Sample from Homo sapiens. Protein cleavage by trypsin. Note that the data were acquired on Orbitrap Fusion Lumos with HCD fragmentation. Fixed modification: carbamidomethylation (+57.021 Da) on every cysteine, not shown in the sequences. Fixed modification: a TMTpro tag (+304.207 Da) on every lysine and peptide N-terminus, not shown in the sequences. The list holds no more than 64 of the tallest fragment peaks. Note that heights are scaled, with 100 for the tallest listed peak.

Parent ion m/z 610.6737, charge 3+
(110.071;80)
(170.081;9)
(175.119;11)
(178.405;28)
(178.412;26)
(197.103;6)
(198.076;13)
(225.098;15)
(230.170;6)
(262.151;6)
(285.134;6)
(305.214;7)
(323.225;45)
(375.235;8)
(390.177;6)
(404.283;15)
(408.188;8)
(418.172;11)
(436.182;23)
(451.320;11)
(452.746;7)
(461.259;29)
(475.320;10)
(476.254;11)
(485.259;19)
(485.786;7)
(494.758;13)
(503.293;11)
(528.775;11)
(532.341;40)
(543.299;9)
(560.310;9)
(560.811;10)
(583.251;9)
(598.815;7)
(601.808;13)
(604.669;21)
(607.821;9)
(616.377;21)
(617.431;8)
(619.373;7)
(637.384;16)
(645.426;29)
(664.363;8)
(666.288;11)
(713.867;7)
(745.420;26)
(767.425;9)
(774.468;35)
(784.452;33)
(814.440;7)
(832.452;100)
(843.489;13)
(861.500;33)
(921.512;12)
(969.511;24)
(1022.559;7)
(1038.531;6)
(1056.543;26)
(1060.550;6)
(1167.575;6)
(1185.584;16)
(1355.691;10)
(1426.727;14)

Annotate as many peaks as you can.
imm(H) 110.071
y1 175.119
internal-SH-CO 197.103
internal-SH 225.098
y2 262.151
cleaved tag 305.214
y3 375.235
b1 404.283
b2 475.320
y8-H2O²⁺ 476.254
y8²⁺ 485.259
y4 503.293
y9²⁺ 528.775
b3 532.341
b8²⁺ 543.299
b9-H2O²⁺ 598.815
precursor-H2O³⁺ 604.669
b9²⁺ 607.821
y5 616.377
a4 617.431
b4 645.426
b10²⁺ 664.363
y13²⁺ 713.867
y6 745.420
b5 774.468
y7-H2O 814.440
y7 832.452
b6-H2O 843.489
b6 861.500
y8 969.511
y9-H2O 1038.531
y9 1056.543
y10-H2O 1167.575
y10 1185.584
y12 1355.691
y13 1426.727

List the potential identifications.
VAGIESHSELQISR
Confidence: confident

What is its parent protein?
Nuclear mitotic apparatus protein 1 (NUMA1, Q14980), residues 856 to 869.

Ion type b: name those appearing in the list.
b1, b2, b3, b4, b5, b6, b8, b9 and b10.